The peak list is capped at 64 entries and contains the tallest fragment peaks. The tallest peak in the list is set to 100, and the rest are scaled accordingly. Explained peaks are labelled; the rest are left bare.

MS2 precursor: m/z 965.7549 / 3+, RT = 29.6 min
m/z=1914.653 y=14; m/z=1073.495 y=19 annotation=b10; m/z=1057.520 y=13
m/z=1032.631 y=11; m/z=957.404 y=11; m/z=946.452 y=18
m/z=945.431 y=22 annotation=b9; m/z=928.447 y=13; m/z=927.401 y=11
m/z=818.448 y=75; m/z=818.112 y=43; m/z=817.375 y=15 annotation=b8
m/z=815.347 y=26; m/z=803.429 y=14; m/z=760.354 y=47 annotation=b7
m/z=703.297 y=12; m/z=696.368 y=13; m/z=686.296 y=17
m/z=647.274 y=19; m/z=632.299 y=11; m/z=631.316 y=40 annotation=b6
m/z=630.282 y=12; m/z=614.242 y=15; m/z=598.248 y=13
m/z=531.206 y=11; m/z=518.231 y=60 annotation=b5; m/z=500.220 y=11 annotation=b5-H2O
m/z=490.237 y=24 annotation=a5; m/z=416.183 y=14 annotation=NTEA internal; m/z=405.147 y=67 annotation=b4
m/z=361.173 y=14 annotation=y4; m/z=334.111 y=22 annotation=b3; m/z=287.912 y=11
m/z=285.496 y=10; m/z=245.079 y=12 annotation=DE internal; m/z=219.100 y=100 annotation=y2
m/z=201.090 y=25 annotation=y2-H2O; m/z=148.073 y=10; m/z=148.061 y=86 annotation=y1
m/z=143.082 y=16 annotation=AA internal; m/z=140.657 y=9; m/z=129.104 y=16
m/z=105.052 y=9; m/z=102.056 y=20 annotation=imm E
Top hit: M[+15.9949]ADAILEGQQGSLDEAEEASENTEAAAE (prob. 0.90)
Theoretical neutral mass: 2894.2247 Da
Mass error: +6.3 ppm
Share of listed intensity explained: 58%
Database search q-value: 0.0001
Protein: Small ribosomal subunit protein uS2 (rpsB, A0A8S0Y3Y4)
Position in protein: 217-244
Organism: Acididesulfobacillus acetoxydans

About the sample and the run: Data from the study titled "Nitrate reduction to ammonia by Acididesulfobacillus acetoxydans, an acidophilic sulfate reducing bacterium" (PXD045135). Species: Acididesulfobacillus acetoxydans. The sample: strain: DSM 29876; material: cells; medium: anoxic basal medium with glycerol and yeast extract; time: mid-exponential phase; treatment: sulfate as electron acceptor (20 mM sulfate). Cleavage enzyme: trypsin. Recorded with HCD fragmentation (instrument: Orbitrap Exploris 480).